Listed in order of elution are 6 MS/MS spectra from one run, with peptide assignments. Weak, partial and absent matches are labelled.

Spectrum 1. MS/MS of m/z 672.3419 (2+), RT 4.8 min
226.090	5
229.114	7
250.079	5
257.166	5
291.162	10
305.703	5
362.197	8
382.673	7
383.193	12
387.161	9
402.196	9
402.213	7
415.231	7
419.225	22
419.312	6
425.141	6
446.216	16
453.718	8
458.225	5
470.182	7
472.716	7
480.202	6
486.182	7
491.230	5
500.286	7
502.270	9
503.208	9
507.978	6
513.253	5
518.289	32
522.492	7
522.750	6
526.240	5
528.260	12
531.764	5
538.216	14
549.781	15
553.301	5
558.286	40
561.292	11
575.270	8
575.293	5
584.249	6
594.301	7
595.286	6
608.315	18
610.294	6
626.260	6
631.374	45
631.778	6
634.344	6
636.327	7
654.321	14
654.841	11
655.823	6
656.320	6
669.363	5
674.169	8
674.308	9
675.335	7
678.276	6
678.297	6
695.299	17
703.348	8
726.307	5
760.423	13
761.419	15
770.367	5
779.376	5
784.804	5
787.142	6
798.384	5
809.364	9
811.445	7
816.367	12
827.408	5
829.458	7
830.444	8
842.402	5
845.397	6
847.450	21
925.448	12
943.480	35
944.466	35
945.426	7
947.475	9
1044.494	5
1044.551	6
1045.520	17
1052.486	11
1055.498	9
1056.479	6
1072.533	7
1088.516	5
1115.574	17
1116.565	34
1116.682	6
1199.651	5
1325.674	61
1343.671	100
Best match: EVAT[-18.0106]NSELVQSGK 0.55; E[-18.0106]VATNSELVQSGK 0.15
The site of the modification is ambiguous.
Measured neutral mass: 1342.669 Da
Annotation, assuming the first: y3 (291.162), b4 (383.193), y4-NH3 (402.196), y8-H2O^2 (415.231), y4 (419.225), b5-NH3 (480.202), y5-H2O (500.286), y5 (518.289), y11-NH3^2 (549.781), y11^2 (558.286), y6 (631.374), b7-H2O (695.299), y7 (760.423), b8-NH3 (809.364), y8-H2O (829.458), y8 (847.450), b9 (925.448), y9-H2O (943.480), y9-NH3 (944.466), y10 (1044.551), y11 (1115.574), parent (1343.671)

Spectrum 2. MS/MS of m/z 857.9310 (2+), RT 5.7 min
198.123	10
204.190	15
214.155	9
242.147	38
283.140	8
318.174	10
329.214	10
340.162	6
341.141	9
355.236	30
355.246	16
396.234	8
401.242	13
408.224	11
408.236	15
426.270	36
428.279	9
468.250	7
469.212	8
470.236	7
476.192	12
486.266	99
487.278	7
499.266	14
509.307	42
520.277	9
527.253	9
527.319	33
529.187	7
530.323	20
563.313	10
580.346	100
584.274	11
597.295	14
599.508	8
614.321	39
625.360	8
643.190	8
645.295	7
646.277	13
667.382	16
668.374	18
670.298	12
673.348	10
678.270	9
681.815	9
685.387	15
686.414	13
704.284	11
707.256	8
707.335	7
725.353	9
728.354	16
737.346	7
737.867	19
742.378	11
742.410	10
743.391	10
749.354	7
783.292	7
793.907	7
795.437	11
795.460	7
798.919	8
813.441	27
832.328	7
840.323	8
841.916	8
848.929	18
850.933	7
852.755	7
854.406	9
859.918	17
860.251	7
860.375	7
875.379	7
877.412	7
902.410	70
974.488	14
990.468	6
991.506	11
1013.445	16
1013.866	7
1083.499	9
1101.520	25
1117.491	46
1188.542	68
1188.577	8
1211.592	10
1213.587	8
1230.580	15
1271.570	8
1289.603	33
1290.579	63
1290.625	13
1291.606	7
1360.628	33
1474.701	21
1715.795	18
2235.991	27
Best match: [+57.0215]-ALLATASQC[+57.0215]QQPAGNK 0.90
Monoisotopic mass: 1713.8468 Da; Protein's organism: Mus musculus; Measured neutral mass: 1713.847 Da; Order not fixed by the main ion series: P12-A13, G14-K16
Annotation: a2 (214.155), b2 (242.147), y3 (318.174), internal PAGN (340.162), b3 (355.236), b4 (426.270), y5 (486.266), b5-H2O (509.307), b5 (527.319), b6-H2O (580.346), y6-NH3 (597.295), y6 (614.321), y12^2 (645.295), b7-H2O (667.382), b7 (685.387), y7-NH3 (725.353), y14-H2O^2 (728.354), y14^2 (737.346), y7 (742.378), y15^2 (793.907), b8-H2O (795.437), b8 (813.441), parent-H2O^2 (848.929), y8 (902.410), y9-NH3 (1013.445), b10-H2O (1083.499), b10 (1101.520), y10 (1117.491), y11 (1188.542), b11-H2O (1211.592), y12-H2O (1271.570), y12 (1289.603), y13 (1360.628)

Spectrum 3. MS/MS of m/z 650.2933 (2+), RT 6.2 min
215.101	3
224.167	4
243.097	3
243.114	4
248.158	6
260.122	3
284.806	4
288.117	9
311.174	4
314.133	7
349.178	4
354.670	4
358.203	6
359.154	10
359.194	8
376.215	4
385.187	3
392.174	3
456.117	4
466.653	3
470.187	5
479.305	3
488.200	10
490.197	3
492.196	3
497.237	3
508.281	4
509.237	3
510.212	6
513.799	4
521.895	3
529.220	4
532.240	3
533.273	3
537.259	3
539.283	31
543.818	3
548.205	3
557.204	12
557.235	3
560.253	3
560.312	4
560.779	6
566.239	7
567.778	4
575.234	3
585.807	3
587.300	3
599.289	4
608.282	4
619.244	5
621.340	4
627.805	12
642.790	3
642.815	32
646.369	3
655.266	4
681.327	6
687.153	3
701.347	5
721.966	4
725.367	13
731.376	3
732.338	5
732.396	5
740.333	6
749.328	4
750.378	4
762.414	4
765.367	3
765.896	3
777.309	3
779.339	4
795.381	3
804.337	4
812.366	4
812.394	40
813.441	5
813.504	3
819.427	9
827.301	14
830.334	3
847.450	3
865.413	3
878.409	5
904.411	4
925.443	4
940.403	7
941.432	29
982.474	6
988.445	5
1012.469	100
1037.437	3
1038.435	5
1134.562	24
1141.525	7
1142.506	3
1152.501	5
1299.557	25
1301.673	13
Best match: [+57.0215]-TEAESWYQTK 0.70; TE[+57.0215]AESWYQTK 0.10
The site of the modification is ambiguous.
Measured neutral mass: 1298.572 Da
Annotation, assuming the first: y2 (248.158), a2 (260.122), b2 (288.117), y5-NH3^2 (354.670), y3-H2O (358.203), b3 (359.154), y3-NH3 (359.194), y3 (376.215), b4-H2O (470.187), b4 (488.200), y4 (539.283), b5 (575.234), y5 (725.367), y6-NH3 (795.381), y6 (812.394), y7 (941.432), y8 (1012.469), y9 (1141.525)

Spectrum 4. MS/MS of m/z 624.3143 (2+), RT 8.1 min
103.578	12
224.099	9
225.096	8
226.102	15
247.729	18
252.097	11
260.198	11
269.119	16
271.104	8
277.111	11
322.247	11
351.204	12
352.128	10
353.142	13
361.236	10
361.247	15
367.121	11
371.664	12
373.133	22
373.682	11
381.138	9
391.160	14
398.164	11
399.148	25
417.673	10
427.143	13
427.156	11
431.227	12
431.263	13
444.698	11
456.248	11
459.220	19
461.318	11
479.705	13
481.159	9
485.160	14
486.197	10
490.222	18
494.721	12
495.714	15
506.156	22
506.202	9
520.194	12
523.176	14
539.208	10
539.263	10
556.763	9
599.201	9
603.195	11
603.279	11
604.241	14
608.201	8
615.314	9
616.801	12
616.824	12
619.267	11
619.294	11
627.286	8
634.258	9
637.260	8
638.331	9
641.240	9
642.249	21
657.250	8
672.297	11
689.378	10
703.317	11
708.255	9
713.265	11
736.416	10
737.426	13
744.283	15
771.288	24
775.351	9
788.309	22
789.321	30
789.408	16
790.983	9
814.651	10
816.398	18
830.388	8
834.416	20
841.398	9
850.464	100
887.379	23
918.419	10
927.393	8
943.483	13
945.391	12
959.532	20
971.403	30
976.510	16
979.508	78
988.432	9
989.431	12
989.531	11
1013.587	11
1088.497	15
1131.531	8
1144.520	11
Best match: T[-18.0106]NAENEFVTIK 0.85
Monoisotopic mass: 1246.6194 Da; Measured neutral mass: 1246.614 Da; Order not fixed by the main ion series: T1-A3, I10-K11
Annotation: b3-NH3 (252.097), y2 (260.198), b3 (269.119), y3 (361.247), internal ENE (373.133), b4-NH3 (381.138), internal NEF (391.160), b4 (398.164), parent-H2O^2 (615.314), b6 (641.240), y6 (736.416), b7-NH3 (771.288), b7 (788.309), y7 (850.464), b8 (887.379), b9-NH3 (971.403), y8 (979.508), b9 (988.432)

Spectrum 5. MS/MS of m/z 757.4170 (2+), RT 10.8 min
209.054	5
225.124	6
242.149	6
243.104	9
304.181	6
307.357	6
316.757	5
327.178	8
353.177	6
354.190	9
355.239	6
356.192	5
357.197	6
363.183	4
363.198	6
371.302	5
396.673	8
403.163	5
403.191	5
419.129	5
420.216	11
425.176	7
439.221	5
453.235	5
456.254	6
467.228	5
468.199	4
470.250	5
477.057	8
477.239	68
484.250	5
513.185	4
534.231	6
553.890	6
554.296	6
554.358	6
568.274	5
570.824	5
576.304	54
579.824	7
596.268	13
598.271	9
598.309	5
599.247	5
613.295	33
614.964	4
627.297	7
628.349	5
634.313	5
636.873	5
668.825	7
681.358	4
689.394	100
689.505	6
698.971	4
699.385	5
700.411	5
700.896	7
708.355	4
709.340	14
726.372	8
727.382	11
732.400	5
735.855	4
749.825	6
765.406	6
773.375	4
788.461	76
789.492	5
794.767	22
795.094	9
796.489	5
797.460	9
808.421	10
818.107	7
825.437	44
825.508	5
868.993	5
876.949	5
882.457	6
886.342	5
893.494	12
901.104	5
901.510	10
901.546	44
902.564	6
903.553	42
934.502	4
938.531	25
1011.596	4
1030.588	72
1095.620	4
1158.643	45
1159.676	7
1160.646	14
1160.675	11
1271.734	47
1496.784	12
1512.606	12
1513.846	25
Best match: [+57.0215]-GQIQEIVLVGGSTR 0.25
Measured neutral mass: 1512.819 Da
Annotation: internal QI (242.149), b2 (243.104), b3 (356.192), y3 (363.198), y4-NH3 (403.191), y4 (420.216), a4 (456.254), b4-NH3 (467.228), y5 (477.239), b4 (484.250), y11-H2O^2 (570.824), y6 (576.304), y11^2 (579.824), b5-NH3 (596.268), b5 (613.295), y7 (689.394), y13^2 (700.411), b6-H2O (708.355), b6-NH3 (709.340), b6 (726.372), y8 (788.461), b7-NH3 (808.421), b7 (825.437), y9 (901.546), b8 (938.531), y10 (1030.588), y11 (1158.643), y12 (1271.734)

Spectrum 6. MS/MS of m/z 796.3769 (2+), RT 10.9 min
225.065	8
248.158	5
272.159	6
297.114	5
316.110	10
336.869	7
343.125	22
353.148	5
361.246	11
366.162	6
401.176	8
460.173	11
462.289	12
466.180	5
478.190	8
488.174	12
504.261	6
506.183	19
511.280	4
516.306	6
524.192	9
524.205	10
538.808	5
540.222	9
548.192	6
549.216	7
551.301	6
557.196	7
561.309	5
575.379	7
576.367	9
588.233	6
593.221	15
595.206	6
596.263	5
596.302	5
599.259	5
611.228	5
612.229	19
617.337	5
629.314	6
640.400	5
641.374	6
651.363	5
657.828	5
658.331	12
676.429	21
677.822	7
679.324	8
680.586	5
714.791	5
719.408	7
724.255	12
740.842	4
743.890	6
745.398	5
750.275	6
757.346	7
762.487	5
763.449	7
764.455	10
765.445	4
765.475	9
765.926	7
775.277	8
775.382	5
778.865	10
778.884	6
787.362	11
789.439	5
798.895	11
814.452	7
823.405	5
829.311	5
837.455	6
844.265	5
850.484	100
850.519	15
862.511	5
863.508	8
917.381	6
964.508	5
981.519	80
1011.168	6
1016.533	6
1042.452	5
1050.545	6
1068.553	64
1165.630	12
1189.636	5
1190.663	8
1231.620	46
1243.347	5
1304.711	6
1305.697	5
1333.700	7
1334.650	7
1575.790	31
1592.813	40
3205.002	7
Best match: [+57.0215]-DSTYSMSSTLTLTK 0.60; D[+57.0215]STYSMSSTLTLTK 0.10
The site of the modification is ambiguous.
Measured neutral mass: 1590.739 Da
Annotation, assuming the first: y2 (248.158), b3-H2O (343.125), y3 (361.246), y4 (462.289), b4-H2O (506.183), b4 (524.205), y5 (575.379), b5-H2O (593.221), b5 (611.228), y12-H2O^2 (657.828), y12-NH3^2 (658.331), y6 (676.429), b6-H2O (724.255), y7 (763.449), parent-H2O^2 (787.362), b7 (829.311), y8 (850.484), y9-NH3 (964.508), y9 (981.519), y10-H2O (1050.545), y10 (1068.553), y11 (1231.620)

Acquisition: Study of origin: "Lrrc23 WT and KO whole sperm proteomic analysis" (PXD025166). The biological material was derived from Mus musculus. The study asks how loss of LRRC23, a protein needed to stabilise the sperm axoneme, changes the sperm proteome. Whole sperm from Lrrc23 wild-type and knockout mice were compared by label-free proteomics, one run per genotype. Proteolysis: trypsin. The instrument in this experiment was timsTOF Pro.